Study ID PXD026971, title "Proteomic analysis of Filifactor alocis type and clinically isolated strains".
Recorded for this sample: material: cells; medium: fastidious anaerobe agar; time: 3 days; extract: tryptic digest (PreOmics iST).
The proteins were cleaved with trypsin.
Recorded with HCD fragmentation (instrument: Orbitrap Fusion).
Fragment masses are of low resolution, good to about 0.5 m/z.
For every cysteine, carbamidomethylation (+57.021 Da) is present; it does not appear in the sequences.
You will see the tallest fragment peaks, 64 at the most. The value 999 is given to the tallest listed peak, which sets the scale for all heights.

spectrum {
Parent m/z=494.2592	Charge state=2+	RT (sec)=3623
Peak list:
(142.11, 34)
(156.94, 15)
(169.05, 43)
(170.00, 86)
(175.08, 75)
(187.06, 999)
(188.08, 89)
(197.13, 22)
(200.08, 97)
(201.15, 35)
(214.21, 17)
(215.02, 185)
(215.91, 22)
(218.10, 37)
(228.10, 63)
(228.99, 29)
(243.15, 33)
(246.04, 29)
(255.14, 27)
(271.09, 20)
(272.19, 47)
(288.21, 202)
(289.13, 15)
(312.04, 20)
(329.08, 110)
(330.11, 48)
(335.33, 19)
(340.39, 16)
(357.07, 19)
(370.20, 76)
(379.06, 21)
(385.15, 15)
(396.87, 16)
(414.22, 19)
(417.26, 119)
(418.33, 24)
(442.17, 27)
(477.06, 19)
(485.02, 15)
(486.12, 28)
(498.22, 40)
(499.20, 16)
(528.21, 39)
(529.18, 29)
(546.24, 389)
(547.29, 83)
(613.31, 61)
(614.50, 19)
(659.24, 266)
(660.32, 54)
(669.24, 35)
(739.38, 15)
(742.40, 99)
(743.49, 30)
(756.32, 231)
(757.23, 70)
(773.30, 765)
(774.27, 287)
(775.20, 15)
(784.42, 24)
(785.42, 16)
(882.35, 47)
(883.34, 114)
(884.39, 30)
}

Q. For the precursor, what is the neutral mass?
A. With 1.00728 as the proton mass, (m/z − 1.00728) × 2 = 986.504 Da.

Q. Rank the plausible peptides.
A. DVNLEELR
How sure: 99%
Alternative assignments: none

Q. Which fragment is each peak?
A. 175.08 = y1, 187.06 = a2, 197.13 = b2-H2O, 215.02 = b2, 288.21 = y2, 329.08 = b3, 417.26 = y3, 418.33 = y3 iso1, 442.17 = b4, 528.21 = y4-H2O, 546.24 = y4, 547.29 = y4 iso1, 659.24 = y5, 660.32 = y5 iso1, 756.32 = y6-NH3, 757.23 = y6-NH3 iso1, 773.30 = y6, 774.27 = y6 iso1

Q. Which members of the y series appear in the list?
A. y1, y2, y3, y4, y5 and y6.

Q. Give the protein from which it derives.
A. Uncharacterized protein (HMPREF0389_01316, D6GT78), residues 16 to 23.

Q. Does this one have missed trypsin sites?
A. Missed sites: 0.